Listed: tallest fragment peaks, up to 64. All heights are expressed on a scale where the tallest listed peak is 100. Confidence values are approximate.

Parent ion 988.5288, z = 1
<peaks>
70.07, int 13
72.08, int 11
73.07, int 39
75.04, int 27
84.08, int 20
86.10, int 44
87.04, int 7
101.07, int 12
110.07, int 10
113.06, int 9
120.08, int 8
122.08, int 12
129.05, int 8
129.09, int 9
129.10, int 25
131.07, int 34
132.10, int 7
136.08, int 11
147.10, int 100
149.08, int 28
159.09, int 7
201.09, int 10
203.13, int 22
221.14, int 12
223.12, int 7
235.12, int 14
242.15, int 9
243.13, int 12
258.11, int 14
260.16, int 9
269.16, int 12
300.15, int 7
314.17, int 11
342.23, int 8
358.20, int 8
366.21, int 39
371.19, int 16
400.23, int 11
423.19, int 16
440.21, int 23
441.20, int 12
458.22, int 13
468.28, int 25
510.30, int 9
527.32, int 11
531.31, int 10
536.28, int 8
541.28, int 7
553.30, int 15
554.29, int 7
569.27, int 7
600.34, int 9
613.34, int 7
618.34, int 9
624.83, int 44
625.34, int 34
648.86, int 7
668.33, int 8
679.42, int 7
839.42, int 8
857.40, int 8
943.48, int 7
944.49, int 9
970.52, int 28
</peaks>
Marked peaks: imm(L/I) at 86.10, parent-H2O at 970.52, b_4-H2O at 440.21, b_3 at 371.19, b_5-H2O at 553.30, b_2 at 258.11, b_4 at 458.22, b_4-NH3 at 441.20, a_1 at 101.07, y_5 at 531.31, y_6-H2O at 600.34, y_6 at 618.34, y_2 at 260.16, y_2-H2O at 242.15, b_8-H2O at 839.42, y_1 at 132.10
Candidates:
1) QEISIGTQI - 0.95
Formula: C42H73N11O16; Theoretical neutral mass: 987.5237 Da; Mass error: -2.2 ppm; Explained intensity: 23%; Protein: Pannexin-1 (PANX1, Q96RD7); Residues: 56-64; Neutral mass: 987.522 Da; Residues the ladder does not order: Q1-E2, I5-T7

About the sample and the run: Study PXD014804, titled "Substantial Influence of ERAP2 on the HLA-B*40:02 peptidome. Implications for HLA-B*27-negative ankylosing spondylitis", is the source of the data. The biological source of the sample is Homo sapiens. The sample: strain: HMy2.C1R transfected with HLA-B*40:02; material: B lymphoblastoid cells; extract: HLA class I-bound peptides (W6/32 immunoaffinity, acid elution). Proteolytic digestion was not part of the sample preparation. These are HCD spectra acquired on Q Exactive.